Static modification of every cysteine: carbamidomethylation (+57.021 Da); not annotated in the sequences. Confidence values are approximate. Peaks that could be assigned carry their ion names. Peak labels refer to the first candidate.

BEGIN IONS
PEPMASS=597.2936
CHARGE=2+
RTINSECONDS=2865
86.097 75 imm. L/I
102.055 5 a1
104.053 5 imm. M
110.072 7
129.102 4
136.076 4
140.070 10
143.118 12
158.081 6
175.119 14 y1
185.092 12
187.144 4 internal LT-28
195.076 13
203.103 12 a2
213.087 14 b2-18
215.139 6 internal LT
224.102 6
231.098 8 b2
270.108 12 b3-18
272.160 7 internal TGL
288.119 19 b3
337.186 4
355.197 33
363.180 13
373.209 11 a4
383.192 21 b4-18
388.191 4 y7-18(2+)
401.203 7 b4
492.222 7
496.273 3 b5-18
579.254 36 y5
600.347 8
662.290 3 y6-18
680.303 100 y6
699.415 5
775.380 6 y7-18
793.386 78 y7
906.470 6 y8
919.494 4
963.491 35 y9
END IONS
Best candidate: ETGLLTAEGM(+15.99)R
Confidence: 99%
Chemical formula: C48H84N14O19S
Monoisotopic mass: 1192.5758 Da
Precursor mass error: -2.6 ppm
Intensity explained: 77%
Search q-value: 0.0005
Observed mass: 1192.573 Da
Residues the ladder does not order: E1-T2, A7-M10

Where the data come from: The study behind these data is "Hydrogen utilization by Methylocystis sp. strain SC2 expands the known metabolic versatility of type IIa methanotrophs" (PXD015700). The sample derives from Methylocystis hydrogenophila. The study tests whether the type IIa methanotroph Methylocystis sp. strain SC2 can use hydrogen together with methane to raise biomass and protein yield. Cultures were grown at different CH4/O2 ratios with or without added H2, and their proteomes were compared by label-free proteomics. Protein digestion was performed with trypsin. Instrument | Q Exactive.